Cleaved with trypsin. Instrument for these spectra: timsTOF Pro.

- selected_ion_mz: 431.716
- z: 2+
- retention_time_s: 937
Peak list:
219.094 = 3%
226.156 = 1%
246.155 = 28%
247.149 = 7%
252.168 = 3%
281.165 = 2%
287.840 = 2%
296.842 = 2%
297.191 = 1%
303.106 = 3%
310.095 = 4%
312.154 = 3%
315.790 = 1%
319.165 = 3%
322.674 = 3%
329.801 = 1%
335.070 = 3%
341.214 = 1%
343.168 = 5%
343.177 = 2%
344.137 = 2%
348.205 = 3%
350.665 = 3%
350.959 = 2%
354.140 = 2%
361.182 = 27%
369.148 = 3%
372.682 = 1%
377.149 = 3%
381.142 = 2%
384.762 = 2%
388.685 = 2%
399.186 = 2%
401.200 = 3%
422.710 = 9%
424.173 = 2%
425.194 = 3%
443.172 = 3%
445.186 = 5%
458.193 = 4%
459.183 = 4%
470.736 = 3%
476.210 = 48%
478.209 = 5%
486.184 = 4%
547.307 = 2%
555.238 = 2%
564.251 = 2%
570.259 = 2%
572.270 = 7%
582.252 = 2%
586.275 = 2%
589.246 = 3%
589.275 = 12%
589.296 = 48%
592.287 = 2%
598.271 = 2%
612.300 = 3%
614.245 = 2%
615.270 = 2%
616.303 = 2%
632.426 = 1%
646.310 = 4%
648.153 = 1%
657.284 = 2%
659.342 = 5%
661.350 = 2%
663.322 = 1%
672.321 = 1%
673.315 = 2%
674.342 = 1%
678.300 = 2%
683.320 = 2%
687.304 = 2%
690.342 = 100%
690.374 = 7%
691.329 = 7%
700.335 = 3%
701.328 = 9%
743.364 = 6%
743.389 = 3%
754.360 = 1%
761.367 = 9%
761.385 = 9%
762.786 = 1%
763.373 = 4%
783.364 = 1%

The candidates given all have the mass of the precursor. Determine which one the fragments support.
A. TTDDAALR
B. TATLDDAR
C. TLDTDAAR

Option B, TATLDDAR. Tally of matched b and y ions: 1 for A, 6 for B and 2 for C.

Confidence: firm, 99%
Matched peaks: 246.16 y2; 361.18 y3; 476.21 y4; 589.30 y5; 690.34 y6; 761.39 y7; 343.18 y3-H2O; 458.19 y4-H2O; 459.18 y4-NH3; 572.27 y5-NH3; 672.32 y6-H2O; 673.32 y6-NH3; 743.36 y7-H2O; 372.68 y7-NH3²⁺; 422.71 precursor-H2O²⁺; 401.20 int. ATLD